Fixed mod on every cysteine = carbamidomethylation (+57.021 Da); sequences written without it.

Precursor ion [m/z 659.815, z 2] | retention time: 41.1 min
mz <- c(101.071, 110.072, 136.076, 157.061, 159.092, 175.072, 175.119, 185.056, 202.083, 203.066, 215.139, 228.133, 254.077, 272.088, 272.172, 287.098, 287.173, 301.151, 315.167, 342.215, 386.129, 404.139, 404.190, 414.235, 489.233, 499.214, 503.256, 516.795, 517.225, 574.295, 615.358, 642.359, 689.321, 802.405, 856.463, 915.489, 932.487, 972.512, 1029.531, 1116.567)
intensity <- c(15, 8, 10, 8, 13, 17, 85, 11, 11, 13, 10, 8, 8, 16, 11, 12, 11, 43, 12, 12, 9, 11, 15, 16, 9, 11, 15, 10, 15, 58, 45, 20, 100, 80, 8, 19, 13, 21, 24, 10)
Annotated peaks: 175.12: y1 +R; 404.19: y3 +ND; 503.26: y4 +V; 574.30: y5 +A; 689.32: y6 +D; 802.41: y7 +I; 915.49: y8 +L; 972.51: y9 +G; 1029.53: y10 +G; 1116.57: y11 +S; 203.07: b2 +DS; 404.14: b5 +SGG; 517.23: b6 +L; 185.06: b2-H2O; 272.09: b3-H2O; 386.13: b5-H2O; 499.21: b6-H2O; 175.07: a2; 489.23: a6; 202.08: internal SGG; 228.13: internal GGL; 315.17: internal SGGL
Assignment: DSSGGLIDAVNDR
Match confidence: 0.99
Theoretical neutral mass: 1317.6161 Da; Share of listed intensity explained: 68%; From protein: Threonine synthase (thrC, Q0RD96); Residues: 309-321; Protein's organism: Frankia alni; Neutral mass: 1317.615 Da; Residues whose order the peaks leave open: D1-S2, N11-D12

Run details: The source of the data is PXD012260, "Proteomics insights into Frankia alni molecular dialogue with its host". Sample from Frankia alni ACN14a. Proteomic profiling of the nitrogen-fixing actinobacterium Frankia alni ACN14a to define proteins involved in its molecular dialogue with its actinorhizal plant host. Sample conditions: strain: ACN14a. Peptides were produced with trypsin as the protease. Instrument used: Q Exactive.